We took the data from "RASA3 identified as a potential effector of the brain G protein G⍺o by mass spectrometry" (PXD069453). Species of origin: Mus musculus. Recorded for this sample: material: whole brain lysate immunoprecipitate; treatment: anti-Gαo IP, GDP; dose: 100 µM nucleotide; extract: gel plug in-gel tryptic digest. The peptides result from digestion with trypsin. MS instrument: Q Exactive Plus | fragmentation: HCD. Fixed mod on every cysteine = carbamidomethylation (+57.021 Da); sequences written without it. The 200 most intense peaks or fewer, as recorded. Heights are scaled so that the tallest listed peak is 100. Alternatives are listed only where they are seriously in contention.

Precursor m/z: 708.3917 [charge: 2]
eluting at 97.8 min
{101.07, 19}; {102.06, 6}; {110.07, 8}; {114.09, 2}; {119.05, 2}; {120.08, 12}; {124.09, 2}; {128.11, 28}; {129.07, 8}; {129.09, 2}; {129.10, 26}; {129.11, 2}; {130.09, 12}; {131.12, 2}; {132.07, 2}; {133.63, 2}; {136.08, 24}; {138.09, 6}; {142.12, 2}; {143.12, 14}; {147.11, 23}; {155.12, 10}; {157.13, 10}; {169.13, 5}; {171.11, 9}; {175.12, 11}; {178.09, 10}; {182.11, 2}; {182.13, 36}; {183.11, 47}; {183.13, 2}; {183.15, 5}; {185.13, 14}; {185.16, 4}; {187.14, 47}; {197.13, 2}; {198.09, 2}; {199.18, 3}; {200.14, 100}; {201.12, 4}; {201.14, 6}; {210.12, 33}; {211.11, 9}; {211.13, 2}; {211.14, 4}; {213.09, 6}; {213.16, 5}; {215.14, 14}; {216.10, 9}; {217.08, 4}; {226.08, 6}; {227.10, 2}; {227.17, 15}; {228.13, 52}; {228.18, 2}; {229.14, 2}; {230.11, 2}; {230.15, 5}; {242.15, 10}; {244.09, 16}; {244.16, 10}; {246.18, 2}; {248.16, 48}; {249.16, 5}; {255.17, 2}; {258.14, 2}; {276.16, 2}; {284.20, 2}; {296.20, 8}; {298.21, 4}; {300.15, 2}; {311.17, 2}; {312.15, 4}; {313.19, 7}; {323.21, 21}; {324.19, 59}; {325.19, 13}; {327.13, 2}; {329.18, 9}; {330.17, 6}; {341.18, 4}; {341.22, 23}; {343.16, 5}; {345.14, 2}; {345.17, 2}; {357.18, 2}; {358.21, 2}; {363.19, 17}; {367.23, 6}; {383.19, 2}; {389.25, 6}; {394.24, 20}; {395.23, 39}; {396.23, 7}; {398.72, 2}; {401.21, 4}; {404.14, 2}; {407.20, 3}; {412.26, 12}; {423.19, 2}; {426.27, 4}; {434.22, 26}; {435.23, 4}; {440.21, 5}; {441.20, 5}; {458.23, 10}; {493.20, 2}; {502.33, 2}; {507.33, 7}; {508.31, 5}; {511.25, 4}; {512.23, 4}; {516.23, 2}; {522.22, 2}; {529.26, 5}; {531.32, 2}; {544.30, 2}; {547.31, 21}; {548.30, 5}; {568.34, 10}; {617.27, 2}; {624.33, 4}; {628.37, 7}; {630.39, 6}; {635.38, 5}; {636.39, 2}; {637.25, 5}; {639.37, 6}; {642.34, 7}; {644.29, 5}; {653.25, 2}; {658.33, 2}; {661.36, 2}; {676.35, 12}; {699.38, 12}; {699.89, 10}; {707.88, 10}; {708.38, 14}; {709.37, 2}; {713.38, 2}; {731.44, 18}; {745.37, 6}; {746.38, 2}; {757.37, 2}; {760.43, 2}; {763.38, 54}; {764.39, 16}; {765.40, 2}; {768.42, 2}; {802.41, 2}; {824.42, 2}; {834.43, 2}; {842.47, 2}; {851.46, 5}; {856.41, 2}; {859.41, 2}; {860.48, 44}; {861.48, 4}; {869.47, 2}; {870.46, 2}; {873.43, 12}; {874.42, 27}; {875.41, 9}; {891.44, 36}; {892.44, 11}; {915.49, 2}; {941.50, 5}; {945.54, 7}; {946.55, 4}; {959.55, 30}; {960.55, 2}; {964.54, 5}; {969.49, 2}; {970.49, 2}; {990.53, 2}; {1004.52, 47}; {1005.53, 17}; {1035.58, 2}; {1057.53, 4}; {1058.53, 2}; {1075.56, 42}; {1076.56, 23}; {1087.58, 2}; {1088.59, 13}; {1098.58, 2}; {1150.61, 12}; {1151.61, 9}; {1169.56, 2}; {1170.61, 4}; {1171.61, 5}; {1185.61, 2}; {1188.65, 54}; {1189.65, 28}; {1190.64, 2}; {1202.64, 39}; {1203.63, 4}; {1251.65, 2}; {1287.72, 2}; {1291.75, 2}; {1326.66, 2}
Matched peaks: a(1) at 101.07, y(1)-H2O at 129.10, y(1)-NH3 at 130.09, y(1) at 147.11, LA-CO internal at 157.13, LA internal at 185.13, VL-CO internal at 185.16, QS-H2O internal at 198.09, a(2) at 200.14, a(2) M+1 at 201.14, b(2)-H2O at 210.12, b(2)-NH3 at 211.11, b(2)-H2O M+1 at 211.13, VL internal at 213.16, QS internal at 216.10, SQ(+0.98) internal at 217.08, b(2) at 228.13, b(2) M+1 at 229.14, y(2)-H2O at 230.15, LQ internal at 242.15, y(2) at 248.16, y(2) M+1 at 249.16, VLA internal at 284.20, LAL internal at 298.21, LAD internal at 300.15, LQS-H2O internal at 311.17, ALQ internal at 313.19, b(3)-H2O at 323.21, b(3)-NH3 at 324.19, b(3)-NH3 M+1 at 325.19, QSQ(+0.98)-H2O internal at 327.13, LQS internal at 329.18, y(6)-NH3 2+ at 330.17, b(3) at 341.22, QSQ(+0.98) internal at 345.14, y(3)-H2O at 345.17, y(3) at 363.19, b(4)-H2O at 394.24, b(4)-NH3 at 395.23, b(4)-NH3 M+1 at 396.23, SQ(+0.98)LA internal at 401.21, b(4) at 412.26, LALQ internal at 426.27, y(4) at 434.22, y(4) M+1 at 435.23, LQSQ(+0.98) internal at 458.23, b(5)-H2O at 507.33, b(5)-NH3 at 508.31, y(5) at 547.31, b(6)-H2O at 635.38, b(6)-H2O M+1 at 636.39, y(6)-H2O at 658.33, y(6) at 676.35, parent-H2O 2+ at 699.38, parent-H2O 2+ M+1 at 699.89, y(7)-H2O at 745.37, y(7)-H2O M+1 at 746.38, y(7) at 763.38, y(7) M+1 at 764.39, b(8)-H2O at 851.46, b(8) at 869.47, y(8)-H2O at 873.43, y(8)-NH3 at 874.42, y(8)-NH3 M+1 at 875.41, y(8) at 891.44, y(8) M+1 at 892.44, b(9)-H2O at 964.54, y(9) at 1004.52, y(9) M+1 at 1005.53, b(10)-H2O at 1035.58, y(10) at 1075.56, y(10) M+1 at 1076.56, b(11)-H2O at 1150.61, b(11)-H2O M+1 at 1151.61, y(11) at 1188.65, y(11) M+1 at 1189.65, y(11) M+2 at 1190.64, b(12)-H2O at 1251.65, y(12) at 1287.72
Peptide call: QVLALQSQ(+0.98)LADTK
Match confidence: 99%
Runners-up: none
Molecular formula: C61H106N16O22 | Calculated monoisotopic mass: 1414.7668 Da | Precursor error: +1.5 ppm | Backbone bonds with an ion: 12 of 12 | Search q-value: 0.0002 | Protein match: Myosin-10 (Myh10, Q61879) | Residues: 1365-1377 | Species: Mus musculus | Precursor neutral mass: 1414.769 Da